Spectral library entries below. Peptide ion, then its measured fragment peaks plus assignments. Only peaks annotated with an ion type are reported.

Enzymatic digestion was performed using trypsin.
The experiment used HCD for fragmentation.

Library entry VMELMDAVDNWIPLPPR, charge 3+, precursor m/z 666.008
579.362 Th / 100 [y5]
159.092 Th / 40 [W immonium]
369.225 Th / 25 [y3]
352.198 Th / 12 [y3-NH3]
183.150 Th / 11 [int. IP-CO]
203.121 Th / 11 [a2]
360.158 Th / 8 [b3]
211.144 Th / 7 [int. IP]
231.117 Th / 7 [b2]
290.185 Th / 6 [y5^2]
175.119 Th / 6 [y1]
374.174 Th / 6 [int. MEL]
692.445 Th / 6 [y6]
790.345 Th / 4 [b7]
473.244 Th / 3 [b4]
272.173 Th / 3 [y2]
482.311 Th / 3 [y4]
215.139 Th / 3 [int. EL-CO]
261.091 Th / 2 [int. ME]
104.053 Th / 2 [M immonium]
889.409 Th / 2 [b8]
255.146 Th / 2 [y2-NH3]
701.297 Th / 2 [b6-H2O]
351.214 Th / 2 [y3-H2O]
1004.447 Th / 2 [b9]
719.315 Th / 2 [b6]
604.286 Th / 2 [b5]
185.116 Th / 2 [y3^2]
318.112 Th / 2 [int. MDA]
102.056 Th / 2 [E immonium]
1118.486 Th / 1 [b10]
243.134 Th / 1 [int. EL]
Confidence in the match: 0.99

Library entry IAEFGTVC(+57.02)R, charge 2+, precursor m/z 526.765
157.134 Th / 100 [a2]
185.128 Th / 94 [b2]
120.081 Th / 82 [F immonium]
175.120 Th / 66 [y1]
592.290 Th / 60 [y5]
739.360 Th / 55 [y6]
868.400 Th / 48 [y7]
939.435 Th / 46 [y8]
102.055 Th / 45 [E immonium]
286.177 Th / 20 [a3]
314.171 Th / 16 [b3]
335.150 Th / 15 [y2]
Confidence in the match: 0.99

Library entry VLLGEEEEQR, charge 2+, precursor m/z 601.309
185.165 Th / 100 [a2]
213.160 Th / 82 [b2]
989.456 Th / 76 [y8]
876.369 Th / 75 [y7]
175.119 Th / 58 [y1]
102.056 Th / 17 [E immonium]
101.072 Th / 16 [Q immonium]
690.305 Th / 14 [y5]
158.093 Th / 14 [y1-NH3]
303.178 Th / 13 [y2]
561.269 Th / 11 [y4]
Confidence in the match: 0.99

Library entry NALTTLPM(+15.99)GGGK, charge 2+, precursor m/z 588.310
562.266 Th / 100 [y6]
129.103 Th / 94 [y1-H2O]
158.093 Th / 82 [a2]
147.113 Th / 78 [y1]
186.088 Th / 75 [b2]
299.172 Th / 64 [b3]
877.448 Th / 52 [y9]
498.266 Th / 50 [y6-CH4SO]
130.087 Th / 36 [y1-NH3]
776.400 Th / 27 [y8]
990.522 Th / 21 [y10]
675.357 Th / 20 [y7]
282.144 Th / 16 [b3-NH3]
712.403 Th / 15 [y8-CH4SO]
281.161 Th / 13 [b3-H2O]
Confidence in the match: 0.99

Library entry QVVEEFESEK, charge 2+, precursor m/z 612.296
200.140 Th / 100 [a2]
996.450 Th / 85 [y8]
147.113 Th / 73 [y1]
129.102 Th / 60 [y1-H2O]
897.383 Th / 59 [y7]
120.081 Th / 51 [F immonium]
603.291 Th / 44 [precursor-H2O^2]
363.188 Th / 43 [y3]
130.086 Th / 40 [y1-NH3]
228.134 Th / 39 [b2]
210.123 Th / 36 [b2-H2O]
768.343 Th / 34 [y6]
101.071 Th / 32 [a1]
201.124 Th / 32 [int. VE-CO]
639.302 Th / 31 [y5]
229.118 Th / 30 [int. VE]
102.056 Th / 25 [E immonium]
310.176 Th / 18 [b3-NH3]
217.081 Th / 18 [int. ES]
492.230 Th / 16 [y4]
879.374 Th / 15 [y7-H2O]
258.145 Th / 14 [y2-H2O]
309.192 Th / 13 [b3-H2O]
211.108 Th / 12 [b2-NH3]
276.156 Th / 11 [y2]
259.094 Th / 11 [int. EE]
358.163 Th / 10 [int. VEE]
Confidence in the match: 0.99